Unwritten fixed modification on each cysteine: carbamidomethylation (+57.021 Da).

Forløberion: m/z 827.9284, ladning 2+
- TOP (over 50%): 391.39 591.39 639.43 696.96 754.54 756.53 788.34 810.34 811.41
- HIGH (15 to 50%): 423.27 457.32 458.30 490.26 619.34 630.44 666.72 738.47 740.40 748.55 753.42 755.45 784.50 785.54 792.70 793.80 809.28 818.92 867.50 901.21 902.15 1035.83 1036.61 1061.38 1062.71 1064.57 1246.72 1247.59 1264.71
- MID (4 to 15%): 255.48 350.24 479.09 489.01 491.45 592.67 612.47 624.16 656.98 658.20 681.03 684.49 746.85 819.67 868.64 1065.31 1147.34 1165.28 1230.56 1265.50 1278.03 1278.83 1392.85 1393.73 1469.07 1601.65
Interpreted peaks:
350.24 → a_3
391.39 → y_3
490.26 → y_4
491.45 → y_4 isotope
591.39 → y_5
639.43 → y_11^2+
696.96 → y_12^2+
754.54 → y_6
755.45 → y_6 isotope
788.34 → b_7
818.92 → prec-H2O^2+
867.50 → y_7
868.64 → y_7 isotope
901.21 → b_8
1061.38 → y_9
1064.57 → b_9
1147.34 → b_10-H2O
1264.71 → b_11
1392.85 → y_12
1393.73 → y_12 isotope
First choice: YVDSEGHLYTVPIR[Label:13C(6)] 99%
PTMs: a heavy SILAC label on R14 | Molecular formula: C69[13C]6H113N19O23 | Theoretical neutral mass: 1653.8458 Da | Mass error: -2.1 ppm | Share of listed intensity explained: 42% | From protein: Caveolin-1 (Cav1, P49817) | Protein positions: 6-19 | Taxon: Mus musculus | Residues the ladder does not order: Y1-V2, S4-E5, G6-H7, P12-R14

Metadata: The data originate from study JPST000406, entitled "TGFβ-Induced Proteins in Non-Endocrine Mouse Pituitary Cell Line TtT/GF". The biological material was derived from Mus musculus. The sample: strain: TtT/GF; material: cultured cells; silac mix: vehicle (light) and TGFβ (heavy); fraction: fraction 9. Digestion: trypsin. The spectra were recorded on LTQ Orbitrap. Expect fragment mass errors of up to 0.5 m/z.